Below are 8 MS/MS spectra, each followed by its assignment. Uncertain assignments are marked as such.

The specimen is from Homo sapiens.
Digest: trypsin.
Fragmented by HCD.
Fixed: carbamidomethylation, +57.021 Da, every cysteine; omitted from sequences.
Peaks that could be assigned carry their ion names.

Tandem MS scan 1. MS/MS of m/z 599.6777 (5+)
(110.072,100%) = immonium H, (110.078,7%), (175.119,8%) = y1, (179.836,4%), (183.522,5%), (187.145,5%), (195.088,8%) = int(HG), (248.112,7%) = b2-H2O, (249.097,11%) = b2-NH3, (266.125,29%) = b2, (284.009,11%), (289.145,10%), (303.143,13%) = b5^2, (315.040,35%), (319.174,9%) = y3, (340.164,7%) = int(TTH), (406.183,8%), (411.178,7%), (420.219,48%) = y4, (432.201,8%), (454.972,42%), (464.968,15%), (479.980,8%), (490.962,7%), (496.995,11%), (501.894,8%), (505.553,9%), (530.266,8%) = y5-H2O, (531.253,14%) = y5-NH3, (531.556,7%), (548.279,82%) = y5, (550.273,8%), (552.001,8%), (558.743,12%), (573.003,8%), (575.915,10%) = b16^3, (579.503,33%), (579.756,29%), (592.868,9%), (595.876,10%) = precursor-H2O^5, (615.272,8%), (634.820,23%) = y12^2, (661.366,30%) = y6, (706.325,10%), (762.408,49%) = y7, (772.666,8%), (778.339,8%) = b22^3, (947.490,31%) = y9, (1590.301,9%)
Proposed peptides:
#1 HQTTHGQTGDTTEHGHPSHGQTIQTGSR as its M+1 isotope	0.90
Formula: C120H185N45O46
Bonds covered: 10 of 27
Organism: Homo sapiens

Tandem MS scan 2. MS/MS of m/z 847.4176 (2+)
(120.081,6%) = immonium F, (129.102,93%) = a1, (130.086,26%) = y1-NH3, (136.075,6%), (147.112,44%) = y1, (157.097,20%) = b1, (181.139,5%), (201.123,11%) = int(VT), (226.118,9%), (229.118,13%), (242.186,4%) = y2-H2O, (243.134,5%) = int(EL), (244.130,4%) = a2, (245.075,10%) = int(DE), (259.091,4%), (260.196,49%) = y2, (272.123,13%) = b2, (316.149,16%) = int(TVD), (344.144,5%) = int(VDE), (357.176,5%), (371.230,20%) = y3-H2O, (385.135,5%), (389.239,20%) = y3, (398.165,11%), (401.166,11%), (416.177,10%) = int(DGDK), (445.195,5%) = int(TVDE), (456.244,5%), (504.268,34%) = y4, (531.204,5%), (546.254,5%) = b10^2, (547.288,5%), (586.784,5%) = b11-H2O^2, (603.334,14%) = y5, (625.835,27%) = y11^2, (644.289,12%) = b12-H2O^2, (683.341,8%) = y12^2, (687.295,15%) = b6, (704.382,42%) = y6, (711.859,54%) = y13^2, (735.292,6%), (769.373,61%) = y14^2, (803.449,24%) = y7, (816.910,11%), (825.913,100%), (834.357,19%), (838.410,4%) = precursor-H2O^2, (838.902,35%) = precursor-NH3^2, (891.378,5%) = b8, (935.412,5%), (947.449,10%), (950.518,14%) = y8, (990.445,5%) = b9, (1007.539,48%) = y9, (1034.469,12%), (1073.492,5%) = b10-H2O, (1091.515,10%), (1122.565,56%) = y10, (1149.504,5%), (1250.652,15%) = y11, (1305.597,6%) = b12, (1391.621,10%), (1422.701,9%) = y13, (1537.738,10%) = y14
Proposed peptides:
#1 [Carbamyl]-IDGDKDGFVTVDELK	0.99
Formula: C73H116N18O28
Precursor mass error: +0.0 ppm
Bonds covered: 14 of 14
Organism: Homo sapiens

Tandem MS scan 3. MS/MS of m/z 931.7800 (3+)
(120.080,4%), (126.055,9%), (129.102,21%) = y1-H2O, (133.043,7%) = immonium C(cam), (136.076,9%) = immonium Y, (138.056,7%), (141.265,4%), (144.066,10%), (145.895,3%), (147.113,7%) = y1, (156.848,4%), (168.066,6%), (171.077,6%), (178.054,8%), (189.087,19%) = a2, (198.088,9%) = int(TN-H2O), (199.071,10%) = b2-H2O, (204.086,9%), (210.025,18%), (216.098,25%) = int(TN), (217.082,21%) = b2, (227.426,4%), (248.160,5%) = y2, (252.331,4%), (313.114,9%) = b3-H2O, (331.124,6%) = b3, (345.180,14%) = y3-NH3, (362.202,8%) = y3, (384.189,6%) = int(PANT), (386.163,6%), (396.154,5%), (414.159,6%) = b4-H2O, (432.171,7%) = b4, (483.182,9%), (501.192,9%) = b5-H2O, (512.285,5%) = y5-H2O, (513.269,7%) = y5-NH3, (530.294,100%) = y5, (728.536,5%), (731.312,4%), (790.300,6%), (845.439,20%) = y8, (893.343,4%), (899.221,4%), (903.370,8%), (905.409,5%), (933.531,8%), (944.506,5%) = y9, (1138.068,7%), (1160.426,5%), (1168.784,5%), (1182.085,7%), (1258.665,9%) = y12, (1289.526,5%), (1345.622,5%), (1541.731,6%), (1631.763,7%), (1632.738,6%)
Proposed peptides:
#1 DTNTSICNQYSHIADKVSEVPANTK as its M+1 isotope	0.85
#2 anything else	0.15
Formula: C116H186N34O44S
Bonds covered: 10 of 24
Organism: Homo sapiens

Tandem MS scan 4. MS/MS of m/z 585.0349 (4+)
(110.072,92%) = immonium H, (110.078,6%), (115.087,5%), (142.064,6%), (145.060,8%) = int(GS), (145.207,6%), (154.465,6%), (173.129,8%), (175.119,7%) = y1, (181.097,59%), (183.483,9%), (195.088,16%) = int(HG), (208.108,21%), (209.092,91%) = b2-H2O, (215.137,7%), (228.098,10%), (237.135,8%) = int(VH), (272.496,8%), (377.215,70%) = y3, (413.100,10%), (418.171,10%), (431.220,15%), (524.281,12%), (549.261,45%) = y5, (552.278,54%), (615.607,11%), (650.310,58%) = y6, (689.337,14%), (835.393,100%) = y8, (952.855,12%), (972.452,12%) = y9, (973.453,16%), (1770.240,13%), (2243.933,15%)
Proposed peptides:
#1 Q[Deamidated]PGSTVHGRLETTHGQTGDTTR	0.60
#2 QPGSTVHGRLETTHGQTGDTTR as its M+1 isotope	0.25
#3 anything else	0.15
Deamidation and a 13C precursor both add about 1 Da.
Organism: Homo sapiens

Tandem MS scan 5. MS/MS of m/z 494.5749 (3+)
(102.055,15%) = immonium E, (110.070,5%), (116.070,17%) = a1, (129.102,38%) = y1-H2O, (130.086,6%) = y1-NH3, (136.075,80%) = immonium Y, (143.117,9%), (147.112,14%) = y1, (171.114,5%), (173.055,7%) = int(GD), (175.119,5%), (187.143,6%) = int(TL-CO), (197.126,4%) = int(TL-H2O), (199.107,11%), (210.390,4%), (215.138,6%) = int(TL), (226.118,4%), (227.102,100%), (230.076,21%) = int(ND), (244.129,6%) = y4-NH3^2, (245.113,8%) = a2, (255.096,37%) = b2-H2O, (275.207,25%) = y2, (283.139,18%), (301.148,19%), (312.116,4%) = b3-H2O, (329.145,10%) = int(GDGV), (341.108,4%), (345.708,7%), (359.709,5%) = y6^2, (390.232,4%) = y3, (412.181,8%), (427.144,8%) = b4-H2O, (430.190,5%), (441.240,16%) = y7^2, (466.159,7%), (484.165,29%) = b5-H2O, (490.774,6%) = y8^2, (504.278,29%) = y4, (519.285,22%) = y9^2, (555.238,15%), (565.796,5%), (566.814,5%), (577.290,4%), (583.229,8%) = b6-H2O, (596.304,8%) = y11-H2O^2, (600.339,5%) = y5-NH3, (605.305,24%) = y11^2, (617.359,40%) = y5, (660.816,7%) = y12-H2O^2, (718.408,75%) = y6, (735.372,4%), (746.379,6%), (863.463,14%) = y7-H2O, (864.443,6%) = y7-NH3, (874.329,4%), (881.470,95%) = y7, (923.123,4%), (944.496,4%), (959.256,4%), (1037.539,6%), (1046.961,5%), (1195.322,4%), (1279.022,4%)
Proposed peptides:
#1 [Acetyl]-TEGDGVYTLNDKK	0.99
Formula: C63H100N16O25
Precursor mass error: -1.1 ppm
Bonds covered: 10 of 12

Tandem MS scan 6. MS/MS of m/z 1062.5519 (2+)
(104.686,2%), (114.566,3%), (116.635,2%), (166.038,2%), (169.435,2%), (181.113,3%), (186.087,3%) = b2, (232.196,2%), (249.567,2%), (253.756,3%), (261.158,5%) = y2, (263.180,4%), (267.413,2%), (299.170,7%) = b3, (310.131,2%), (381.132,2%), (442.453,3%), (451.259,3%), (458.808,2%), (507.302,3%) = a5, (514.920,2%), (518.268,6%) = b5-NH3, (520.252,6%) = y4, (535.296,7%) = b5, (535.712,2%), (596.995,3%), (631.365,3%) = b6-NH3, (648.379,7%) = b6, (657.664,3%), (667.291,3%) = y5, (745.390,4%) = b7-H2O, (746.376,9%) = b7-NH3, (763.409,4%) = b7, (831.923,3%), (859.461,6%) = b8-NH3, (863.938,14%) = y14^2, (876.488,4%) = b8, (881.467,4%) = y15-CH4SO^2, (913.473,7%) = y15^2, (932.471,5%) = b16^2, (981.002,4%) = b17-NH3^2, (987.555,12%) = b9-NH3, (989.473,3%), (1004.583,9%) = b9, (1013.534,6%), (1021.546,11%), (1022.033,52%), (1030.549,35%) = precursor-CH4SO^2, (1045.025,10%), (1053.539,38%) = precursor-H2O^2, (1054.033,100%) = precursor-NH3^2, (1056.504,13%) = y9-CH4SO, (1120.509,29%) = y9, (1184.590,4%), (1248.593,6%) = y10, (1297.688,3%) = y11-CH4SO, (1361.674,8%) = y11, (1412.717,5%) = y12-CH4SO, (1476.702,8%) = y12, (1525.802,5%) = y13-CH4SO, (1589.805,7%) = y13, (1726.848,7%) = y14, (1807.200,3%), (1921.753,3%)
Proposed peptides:
#1 QGIVHLDLKPENIM[Oxidation]CVNK	0.99
Formula: C91H154N26O28S2
Precursor mass error: +1.2 ppm
Bonds covered: 11 of 17
Organism: Homo sapiens

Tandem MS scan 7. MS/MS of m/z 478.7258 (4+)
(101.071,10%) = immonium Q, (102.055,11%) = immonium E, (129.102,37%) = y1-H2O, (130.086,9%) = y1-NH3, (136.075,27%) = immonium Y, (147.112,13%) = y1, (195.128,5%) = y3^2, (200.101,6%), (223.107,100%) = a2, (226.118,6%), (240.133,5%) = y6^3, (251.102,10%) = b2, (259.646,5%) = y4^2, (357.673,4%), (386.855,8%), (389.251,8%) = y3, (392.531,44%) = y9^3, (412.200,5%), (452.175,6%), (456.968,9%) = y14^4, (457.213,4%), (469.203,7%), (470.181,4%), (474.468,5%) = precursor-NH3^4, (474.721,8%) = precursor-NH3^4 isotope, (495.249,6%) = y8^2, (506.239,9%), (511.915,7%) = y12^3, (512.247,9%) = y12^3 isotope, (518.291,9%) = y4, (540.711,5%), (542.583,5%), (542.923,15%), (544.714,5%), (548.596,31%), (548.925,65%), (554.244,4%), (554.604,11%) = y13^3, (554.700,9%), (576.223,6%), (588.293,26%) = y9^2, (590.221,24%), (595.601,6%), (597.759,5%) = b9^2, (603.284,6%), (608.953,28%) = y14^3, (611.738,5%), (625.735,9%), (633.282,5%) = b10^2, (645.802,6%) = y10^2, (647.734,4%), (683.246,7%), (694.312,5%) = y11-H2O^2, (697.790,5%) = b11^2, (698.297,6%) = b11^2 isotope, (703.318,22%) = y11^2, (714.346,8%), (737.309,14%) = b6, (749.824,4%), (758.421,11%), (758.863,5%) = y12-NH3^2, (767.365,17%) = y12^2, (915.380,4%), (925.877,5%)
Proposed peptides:
#1 SYQKN[Deamidated]DWRDAEENKK	0.99
Formula: C81H122N24O30
Precursor mass error: -0.9 ppm
Bonds covered: 12 of 14
Organism: Homo sapiens

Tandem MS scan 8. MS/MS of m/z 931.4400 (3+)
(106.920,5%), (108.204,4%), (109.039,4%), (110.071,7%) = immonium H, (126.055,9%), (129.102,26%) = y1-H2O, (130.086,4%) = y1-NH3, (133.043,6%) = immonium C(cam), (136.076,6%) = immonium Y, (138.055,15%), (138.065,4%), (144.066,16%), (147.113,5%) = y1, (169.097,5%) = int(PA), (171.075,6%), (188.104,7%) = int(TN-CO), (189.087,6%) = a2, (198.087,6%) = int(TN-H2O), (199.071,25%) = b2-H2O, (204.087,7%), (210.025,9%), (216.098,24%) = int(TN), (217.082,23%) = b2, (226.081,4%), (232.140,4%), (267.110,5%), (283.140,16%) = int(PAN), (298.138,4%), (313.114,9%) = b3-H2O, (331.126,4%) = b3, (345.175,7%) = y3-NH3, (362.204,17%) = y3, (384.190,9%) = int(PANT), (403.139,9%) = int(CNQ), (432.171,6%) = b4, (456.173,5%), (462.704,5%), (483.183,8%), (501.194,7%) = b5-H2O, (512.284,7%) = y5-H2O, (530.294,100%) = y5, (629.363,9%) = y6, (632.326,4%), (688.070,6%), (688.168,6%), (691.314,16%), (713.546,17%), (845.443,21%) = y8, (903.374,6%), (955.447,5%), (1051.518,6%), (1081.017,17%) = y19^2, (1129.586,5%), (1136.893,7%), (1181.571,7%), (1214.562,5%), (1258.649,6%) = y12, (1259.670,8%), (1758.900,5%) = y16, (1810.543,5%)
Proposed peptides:
#1 DTNTSICNQYSHIADKVSEVPANTK	0.90
Formula: C116H186N34O44S
Precursor mass error: -3.6 ppm
Bonds covered: 11 of 24
Organism: Homo sapiens